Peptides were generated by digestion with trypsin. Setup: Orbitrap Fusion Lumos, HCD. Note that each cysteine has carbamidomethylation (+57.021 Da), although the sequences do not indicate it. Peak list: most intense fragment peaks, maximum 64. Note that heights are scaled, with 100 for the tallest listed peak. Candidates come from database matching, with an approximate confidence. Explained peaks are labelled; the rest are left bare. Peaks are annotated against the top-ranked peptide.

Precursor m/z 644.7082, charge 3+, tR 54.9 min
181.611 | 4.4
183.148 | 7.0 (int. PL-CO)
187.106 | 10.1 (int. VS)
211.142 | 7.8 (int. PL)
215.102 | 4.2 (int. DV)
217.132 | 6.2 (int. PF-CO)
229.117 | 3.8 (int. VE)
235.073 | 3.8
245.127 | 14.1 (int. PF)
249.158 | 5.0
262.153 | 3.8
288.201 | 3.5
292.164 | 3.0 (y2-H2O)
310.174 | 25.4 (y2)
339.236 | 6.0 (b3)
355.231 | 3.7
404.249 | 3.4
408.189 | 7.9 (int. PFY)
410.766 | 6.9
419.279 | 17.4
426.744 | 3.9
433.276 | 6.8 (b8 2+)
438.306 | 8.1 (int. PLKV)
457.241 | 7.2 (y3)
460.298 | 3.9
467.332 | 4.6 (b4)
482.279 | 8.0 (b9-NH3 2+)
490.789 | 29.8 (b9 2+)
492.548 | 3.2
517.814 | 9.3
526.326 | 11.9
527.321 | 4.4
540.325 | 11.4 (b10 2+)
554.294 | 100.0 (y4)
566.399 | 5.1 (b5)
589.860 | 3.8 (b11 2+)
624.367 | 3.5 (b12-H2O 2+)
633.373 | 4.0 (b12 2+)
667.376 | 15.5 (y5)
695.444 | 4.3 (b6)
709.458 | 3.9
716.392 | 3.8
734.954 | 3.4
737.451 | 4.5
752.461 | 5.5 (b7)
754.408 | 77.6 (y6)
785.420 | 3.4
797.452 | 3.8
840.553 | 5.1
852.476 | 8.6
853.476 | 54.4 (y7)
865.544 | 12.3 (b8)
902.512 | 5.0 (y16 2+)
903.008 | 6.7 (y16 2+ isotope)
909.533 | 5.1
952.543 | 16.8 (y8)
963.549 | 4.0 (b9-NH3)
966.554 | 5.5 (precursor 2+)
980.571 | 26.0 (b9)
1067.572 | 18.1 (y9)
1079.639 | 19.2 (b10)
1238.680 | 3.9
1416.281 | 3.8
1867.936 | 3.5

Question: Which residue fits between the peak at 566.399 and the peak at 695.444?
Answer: A residue mass of 129.043, that of glutamate (E), matches the observed gap of 129.045.

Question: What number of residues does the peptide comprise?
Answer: 17 residues long.

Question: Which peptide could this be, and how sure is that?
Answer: KPLKVEGIDVVSLPFYK
Posterior probability: 99%

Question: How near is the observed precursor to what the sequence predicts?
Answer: The error is -5.4 ppm, given a calculated m/z of 644.7117.